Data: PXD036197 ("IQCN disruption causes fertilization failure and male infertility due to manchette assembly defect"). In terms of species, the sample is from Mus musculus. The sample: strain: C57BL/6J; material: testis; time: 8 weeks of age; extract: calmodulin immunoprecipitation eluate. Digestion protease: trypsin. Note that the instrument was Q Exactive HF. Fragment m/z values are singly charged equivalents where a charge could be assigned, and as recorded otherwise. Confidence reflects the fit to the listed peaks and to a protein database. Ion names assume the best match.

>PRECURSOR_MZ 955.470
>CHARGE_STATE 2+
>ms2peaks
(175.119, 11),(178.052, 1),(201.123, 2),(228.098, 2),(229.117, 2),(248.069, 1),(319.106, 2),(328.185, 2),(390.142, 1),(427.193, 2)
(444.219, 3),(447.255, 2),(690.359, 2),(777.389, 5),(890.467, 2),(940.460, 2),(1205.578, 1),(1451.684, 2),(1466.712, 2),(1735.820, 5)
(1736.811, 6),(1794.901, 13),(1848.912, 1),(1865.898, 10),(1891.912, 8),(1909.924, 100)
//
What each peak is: nothing assigned
Putative peptide: no confident match
Precursor neutral mass: 1908.925 Da